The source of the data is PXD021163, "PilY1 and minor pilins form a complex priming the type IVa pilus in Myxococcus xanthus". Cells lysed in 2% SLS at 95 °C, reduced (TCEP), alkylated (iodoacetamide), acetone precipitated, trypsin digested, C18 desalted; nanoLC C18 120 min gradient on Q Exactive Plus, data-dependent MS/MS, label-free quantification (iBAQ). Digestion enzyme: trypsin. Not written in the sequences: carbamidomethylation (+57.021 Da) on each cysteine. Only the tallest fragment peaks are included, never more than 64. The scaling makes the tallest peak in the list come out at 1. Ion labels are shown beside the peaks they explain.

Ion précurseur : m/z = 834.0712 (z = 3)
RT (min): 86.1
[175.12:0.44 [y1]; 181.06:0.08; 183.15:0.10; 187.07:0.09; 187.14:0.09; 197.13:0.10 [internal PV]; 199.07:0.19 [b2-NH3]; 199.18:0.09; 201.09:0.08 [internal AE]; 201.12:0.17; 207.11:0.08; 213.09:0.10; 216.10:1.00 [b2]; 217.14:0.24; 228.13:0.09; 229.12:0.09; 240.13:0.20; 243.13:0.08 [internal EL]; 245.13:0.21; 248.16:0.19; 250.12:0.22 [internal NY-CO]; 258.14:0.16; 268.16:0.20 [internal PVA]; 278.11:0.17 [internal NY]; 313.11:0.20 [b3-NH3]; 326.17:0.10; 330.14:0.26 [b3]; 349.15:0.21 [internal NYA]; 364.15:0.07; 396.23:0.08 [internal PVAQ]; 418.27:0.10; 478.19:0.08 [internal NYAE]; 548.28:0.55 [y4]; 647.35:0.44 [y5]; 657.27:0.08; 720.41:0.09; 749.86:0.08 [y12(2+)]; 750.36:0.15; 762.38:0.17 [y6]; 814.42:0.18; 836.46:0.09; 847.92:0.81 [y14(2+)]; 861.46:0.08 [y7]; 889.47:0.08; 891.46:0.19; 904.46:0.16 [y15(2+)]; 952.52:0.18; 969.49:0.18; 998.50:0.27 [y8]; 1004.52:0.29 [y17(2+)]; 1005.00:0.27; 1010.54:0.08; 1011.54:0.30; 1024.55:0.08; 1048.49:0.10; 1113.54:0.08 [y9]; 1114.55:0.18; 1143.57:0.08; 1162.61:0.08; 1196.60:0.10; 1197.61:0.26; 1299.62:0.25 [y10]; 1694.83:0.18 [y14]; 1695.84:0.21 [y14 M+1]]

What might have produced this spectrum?
SQNYAELPVAQWDHVDVPFER
Match confidence: 99%

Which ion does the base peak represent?
The peak at m/z 216.10 is the ion b2, which here means the first 2 residues (SQ), charge 1+.